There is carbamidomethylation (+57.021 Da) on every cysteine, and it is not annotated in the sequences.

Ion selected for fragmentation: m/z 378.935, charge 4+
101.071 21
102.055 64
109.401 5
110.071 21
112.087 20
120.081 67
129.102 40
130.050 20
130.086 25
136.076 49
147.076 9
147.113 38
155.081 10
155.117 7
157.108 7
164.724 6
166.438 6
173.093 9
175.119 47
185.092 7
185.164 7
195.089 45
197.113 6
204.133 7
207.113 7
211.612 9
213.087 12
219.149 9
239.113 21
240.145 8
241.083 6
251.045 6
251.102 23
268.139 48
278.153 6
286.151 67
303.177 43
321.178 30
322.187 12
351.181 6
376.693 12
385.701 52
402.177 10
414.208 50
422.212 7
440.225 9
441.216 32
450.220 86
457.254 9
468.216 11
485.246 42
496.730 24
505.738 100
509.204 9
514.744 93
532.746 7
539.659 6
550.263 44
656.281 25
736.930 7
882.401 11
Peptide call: REQAEEERYFR
Assignment confidence: 99%
Mods: none
Calculated monoisotopic mass: 1511.7117 Da
From protein: ATPase inhibitor, mitochondrial (ATP5IF1, Q9UII2)
Protein positions: 50-60
Organism: Homo sapiens
Fragment assignments: 101.071 -> imm Q, 102.055 -> imm E, 112.087 -> imm R-NH3, 120.081 -> imm F, 136.076 -> imm Y, 157.108 -> y1-H2O, 175.119 -> y1, 268.139 -> b2-H2O, 286.151 -> b2, 321.178 -> y4(2+), 322.187 -> y2, 376.693 -> y5-H2O(2+), 385.701 -> y5(2+), 414.208 -> b3, 441.216 -> y6-H2O(2+), 450.220 -> y6(2+), 457.254 -> a4, 468.216 -> b4-NH3, 485.246 -> b4, 505.738 -> b8-H2O(2+), 514.744 -> b8(2+), 550.263 -> y8(2+), 882.401 -> y6-NH3

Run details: Sample organism: Homo sapiens. Protease for the digest: trypsin. Peptide fragmentation: HCD.